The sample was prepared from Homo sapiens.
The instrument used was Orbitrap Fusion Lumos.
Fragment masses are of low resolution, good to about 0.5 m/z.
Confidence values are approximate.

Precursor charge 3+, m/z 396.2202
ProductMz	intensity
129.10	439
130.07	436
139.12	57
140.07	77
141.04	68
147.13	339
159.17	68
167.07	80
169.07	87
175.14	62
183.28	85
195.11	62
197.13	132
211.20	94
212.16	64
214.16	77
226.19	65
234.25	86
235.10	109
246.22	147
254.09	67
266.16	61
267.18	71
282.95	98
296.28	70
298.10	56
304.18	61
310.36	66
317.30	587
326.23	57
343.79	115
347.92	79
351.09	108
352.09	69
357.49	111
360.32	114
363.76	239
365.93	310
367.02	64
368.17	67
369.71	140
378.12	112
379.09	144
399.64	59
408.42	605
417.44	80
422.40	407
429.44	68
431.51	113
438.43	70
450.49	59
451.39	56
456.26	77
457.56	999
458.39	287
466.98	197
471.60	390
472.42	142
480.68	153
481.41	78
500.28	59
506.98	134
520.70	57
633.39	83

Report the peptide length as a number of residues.
10 residues in total.

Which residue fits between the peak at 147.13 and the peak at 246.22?
It works out to 99.09, which fits valine (V) (residue mass 99.07).

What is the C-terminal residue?
K, that is, lysine.

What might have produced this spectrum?
GRPRPS[Phospho]PLVK
Estimated probability: 99%

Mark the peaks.
y1-18 129.10 | y1 147.13 | b2-17 197.13 | b2 214.16 | b4(2+) 234.25 | y2 246.22 | b5(2+) 282.95 | b6-98(2+) 317.30 | precursor-98(3+) 363.76 | b7-98(2+) or b6(2+) 365.93 | b8-98(2+) 422.40 | y4 456.26 | b8(2+) or b9-98(2+) 471.60 | b6-98 633.39